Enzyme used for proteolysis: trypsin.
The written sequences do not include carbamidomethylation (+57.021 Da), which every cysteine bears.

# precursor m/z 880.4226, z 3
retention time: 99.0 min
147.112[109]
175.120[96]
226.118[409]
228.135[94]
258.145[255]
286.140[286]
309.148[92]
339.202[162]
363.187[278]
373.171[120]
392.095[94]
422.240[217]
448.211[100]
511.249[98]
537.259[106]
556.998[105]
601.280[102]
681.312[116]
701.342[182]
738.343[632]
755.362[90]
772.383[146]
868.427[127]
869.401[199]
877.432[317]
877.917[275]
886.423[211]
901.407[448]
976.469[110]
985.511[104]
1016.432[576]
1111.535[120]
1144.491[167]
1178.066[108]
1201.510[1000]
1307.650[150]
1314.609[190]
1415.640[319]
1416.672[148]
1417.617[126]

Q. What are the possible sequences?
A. DGISTNLANPQLTLGQDYGGNFSEK 99%

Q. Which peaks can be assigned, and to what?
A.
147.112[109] y1+
175.120[96] ?
226.118[409] int. PQ
228.135[94] int. NL
258.145[255] a3+
286.140[286] b3+
309.148[92] ?
339.202[162] int. PQL
363.187[278] y3+
373.171[120] b4+
392.095[94] ?
422.240[217] ?
448.211[100] ?
511.249[98] ?
537.259[106] ?
556.998[105] ?
601.280[102] ?
681.312[116] y6+
701.342[182] b7+
738.343[632] y7+
755.362[90] b8-NH3+
772.383[146] b8+
868.427[127] b9-H2O+
869.401[199] b9-NH3+
877.432[317] y16++
877.917[275] ?
886.423[211] b9+
901.407[448] y8+
976.469[110] ?
985.511[104] ?
1016.432[576] y9+
1111.535[120] b11+
1144.491[167] y10+
1178.066[108] ?
1201.510[1000] y11+
1307.650[150] b13-H2O+
1314.609[190] y12+
1415.640[319] y13+
1416.672[148] ?
1417.617[126] ?

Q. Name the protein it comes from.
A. RAF-like serine/threonine-protein kinase 20 (RAF20, Q9SAJ2), residues 869 to 893; number of other genes with the same peptide: 3.